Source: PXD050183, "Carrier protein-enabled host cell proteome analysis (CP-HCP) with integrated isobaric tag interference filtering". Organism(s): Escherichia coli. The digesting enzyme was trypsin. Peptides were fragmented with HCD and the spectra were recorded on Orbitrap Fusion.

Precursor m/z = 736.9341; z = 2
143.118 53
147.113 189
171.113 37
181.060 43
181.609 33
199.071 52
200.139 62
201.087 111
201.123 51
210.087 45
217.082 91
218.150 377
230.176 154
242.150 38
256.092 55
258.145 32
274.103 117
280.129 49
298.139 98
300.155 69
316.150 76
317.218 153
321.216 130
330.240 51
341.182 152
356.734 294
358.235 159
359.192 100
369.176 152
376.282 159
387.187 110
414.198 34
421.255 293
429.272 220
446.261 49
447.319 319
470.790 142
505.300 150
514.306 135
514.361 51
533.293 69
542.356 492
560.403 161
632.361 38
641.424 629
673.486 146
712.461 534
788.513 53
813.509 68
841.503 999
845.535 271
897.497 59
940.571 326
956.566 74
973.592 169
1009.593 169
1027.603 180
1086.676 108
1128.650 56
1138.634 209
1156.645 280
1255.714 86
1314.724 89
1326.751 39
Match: ESGIIQGDLIAK(+229.16)
Assignment confidence: 99%
Next best: n/a
Modifications: a TMT 6/10/11-plex tag on K12 | Monoisotopic mass: 1471.8449 Da | Precursor mass error: +5.9 ppm | Source protein: D-galactose/methyl-galactoside binding periplasmic protein MglB (mglB, P0AEE5) | Location: 137-148 | Measured neutral mass: 1471.854 Da | Residues whose order the peaks leave open: E1-S2
Fragment matches: b2-18 (199.071), b2 (217.082), b3-18 (256.092), internal-SGI (258.145), b3 (274.103), a4 (359.192), b4-18 (369.176), y1 (376.282), b4 (387.187), internal-IQGD (414.198), y2 (447.319), y3 (560.403), y4 (673.486), y5 (788.513), y6 (845.535), y7-17 (956.566), y7 (973.592), y8 (1086.676)